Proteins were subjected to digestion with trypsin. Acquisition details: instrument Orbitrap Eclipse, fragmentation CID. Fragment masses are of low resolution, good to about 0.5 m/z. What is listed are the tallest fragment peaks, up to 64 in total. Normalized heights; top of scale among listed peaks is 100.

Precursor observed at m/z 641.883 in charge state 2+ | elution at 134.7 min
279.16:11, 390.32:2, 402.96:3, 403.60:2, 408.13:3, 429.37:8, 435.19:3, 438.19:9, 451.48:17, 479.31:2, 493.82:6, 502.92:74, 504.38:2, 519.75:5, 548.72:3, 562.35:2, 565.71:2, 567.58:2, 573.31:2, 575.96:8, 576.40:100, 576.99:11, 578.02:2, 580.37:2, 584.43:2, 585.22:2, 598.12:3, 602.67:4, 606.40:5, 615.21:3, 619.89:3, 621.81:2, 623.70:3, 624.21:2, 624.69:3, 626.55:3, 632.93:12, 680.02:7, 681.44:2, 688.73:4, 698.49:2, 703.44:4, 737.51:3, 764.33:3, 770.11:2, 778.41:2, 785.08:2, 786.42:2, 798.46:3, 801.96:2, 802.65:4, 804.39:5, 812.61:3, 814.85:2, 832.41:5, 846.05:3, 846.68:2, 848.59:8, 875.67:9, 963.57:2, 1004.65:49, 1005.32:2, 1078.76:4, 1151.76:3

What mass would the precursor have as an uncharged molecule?
Evaluating 2 × (m/z − 1.00728) gives 1281.751 Da.

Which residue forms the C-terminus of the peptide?
It is leucine or isoleucine (L/I).

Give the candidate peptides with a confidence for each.
(+304.21)-LALTTAEFL
P(correct): 99%

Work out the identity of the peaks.
279.16 y2
408.13 y3
479.31 y4
562.35 y5-H2O
580.37 y5
584.43 b3-H2O
632.93 precursor-H2O++
681.44 y6
703.44 b4
804.39 b5
875.67 b6
1004.65 b7
1151.76 b8